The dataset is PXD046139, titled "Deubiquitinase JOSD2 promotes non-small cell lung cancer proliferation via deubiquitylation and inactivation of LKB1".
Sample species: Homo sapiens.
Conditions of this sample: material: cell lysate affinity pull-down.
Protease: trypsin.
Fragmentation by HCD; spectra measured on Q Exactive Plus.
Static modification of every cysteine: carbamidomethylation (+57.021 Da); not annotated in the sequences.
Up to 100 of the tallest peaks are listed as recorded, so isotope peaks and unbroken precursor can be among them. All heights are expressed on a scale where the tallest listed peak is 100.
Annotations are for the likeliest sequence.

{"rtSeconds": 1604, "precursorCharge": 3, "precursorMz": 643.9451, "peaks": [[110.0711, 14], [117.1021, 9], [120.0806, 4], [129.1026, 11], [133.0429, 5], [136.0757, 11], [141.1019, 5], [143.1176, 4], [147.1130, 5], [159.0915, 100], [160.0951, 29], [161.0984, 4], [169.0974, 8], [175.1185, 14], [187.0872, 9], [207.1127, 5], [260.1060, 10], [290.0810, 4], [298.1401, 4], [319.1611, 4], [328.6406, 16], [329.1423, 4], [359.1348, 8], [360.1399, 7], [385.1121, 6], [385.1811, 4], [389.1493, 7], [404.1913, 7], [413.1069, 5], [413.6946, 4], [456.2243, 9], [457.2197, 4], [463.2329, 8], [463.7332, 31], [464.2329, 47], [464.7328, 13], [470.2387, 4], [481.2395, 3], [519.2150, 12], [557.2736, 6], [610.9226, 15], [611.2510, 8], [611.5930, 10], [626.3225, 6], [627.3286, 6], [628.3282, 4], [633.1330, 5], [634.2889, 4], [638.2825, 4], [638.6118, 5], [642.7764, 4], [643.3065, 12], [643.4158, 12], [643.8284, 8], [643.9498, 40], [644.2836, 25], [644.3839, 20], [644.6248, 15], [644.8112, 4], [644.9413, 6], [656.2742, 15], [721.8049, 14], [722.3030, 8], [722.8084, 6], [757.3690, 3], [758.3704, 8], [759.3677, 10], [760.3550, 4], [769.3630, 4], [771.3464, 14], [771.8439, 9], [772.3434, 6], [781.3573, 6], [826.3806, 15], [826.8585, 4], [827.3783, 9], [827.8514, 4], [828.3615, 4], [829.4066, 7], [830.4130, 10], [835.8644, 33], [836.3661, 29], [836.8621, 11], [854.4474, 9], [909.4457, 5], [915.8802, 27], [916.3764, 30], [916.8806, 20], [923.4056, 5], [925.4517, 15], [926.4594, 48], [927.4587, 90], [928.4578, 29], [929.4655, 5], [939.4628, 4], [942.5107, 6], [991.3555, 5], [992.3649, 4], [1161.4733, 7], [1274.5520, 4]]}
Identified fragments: none
Candidate peptides: not identified